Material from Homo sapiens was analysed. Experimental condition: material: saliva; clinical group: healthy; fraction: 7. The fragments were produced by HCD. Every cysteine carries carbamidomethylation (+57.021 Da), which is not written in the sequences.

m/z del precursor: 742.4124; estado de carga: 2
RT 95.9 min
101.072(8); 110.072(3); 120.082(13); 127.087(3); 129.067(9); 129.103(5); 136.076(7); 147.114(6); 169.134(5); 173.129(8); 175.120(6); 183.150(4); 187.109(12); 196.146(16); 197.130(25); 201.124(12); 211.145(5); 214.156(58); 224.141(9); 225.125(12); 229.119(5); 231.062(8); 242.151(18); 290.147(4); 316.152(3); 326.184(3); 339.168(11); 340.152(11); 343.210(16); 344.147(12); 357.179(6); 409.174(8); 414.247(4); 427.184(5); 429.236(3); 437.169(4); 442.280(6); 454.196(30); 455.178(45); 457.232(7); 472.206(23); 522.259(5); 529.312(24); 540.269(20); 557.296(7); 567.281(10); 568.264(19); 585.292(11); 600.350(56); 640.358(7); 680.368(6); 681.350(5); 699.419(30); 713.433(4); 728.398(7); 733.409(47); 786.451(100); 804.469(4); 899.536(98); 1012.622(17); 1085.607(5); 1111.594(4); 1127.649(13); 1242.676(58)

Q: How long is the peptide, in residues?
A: 14 residues in total.

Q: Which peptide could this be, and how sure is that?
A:
* QIDDILSVASVRPA - 99%

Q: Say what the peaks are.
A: 187.11 (y_2); 343.21 (y_3); 442.28 (y_4); 529.31 (y_5); 600.35 (y_6); 699.42 (y_7); 786.45 (y_8); 899.54 (y_9); 1012.62 (y_10); 1127.65 (y_11); 1242.68 (y_12); 242.15 (b_2); 357.18 (b_3); 472.21 (b_4); 585.29 (b_5); 326.18 (y_3-NH3); 224.14 (b_2-H2O); 225.13 (b_2-NH3); 339.17 (b_3-H2O); 340.15 (b_3-NH3); 454.20 (b_4-H2O); 455.18 (b_4-NH3); 567.28 (b_5-H2O); 568.26 (b_5-NH3); 680.37 (b_6-H2O); 681.35 (b_6-NH3); 640.36 (b_12-H2O++); 101.07 (a_1); 214.16 (a_2); 557.30 (a_5); 733.41 (prec-H2O++); 173.13 (int. LS-CO); 201.12 (int. LS); 229.12 (int. ID); 231.06 (int. DD); 344.15 (int. IDD); 414.25 (int. ASVR); 429.24 (int. DILS); 457.23 (int. IDDI)

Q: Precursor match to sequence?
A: m/z (calc) = 742.4094; error = +4.1 ppm.

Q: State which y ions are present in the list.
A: y2, y3, y4, y5, y6, y7, y8, y9, y10, y11 and y12.